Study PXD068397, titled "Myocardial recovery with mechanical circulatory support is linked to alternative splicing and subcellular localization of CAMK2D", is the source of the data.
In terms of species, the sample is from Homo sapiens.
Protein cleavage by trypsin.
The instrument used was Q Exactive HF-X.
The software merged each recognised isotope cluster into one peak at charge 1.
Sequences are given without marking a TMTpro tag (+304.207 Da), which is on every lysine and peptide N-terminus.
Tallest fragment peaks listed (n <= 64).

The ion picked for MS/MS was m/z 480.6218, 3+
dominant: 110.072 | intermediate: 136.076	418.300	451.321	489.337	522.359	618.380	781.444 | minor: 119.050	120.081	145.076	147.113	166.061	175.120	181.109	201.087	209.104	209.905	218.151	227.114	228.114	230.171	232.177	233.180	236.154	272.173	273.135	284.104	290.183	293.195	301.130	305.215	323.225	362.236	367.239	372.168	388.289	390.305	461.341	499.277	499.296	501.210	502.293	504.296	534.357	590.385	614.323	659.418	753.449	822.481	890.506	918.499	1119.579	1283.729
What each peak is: y1 +K = 451.321 | y2 +A = 522.359 | y3 +H = 659.418 | y4 +Y = 822.481 | b1 +L = 418.300 | b2 +A = 489.337 | b3 +E = 618.380 | b4 +Y = 781.444 | b5 +H = 918.499 | a1 = 390.305 | a2 = 461.341 | a3 = 590.385 | a4 = 753.449 | a5 = 890.506 | int HA-CO = 181.109 | int AE = 201.087 | int HA = 209.104 | int YH-CO = 273.135 | int YH = 301.130 | int YHA = 372.168 | int AEYH = 501.210 | immonium H = 110.072 | immonium Y = 136.076 | intact tag = 305.215
Best candidate: LAEYHAK
Confidence: 99%
Modifications: only the fixed ones | Molecular formula: C54[13C]14H108N12[15N]4O17 | Error: +0.4 ppm | Bond coverage: 6 of 6 | Observed mass: 1438.844 Da | Residues whose order the peaks leave open: none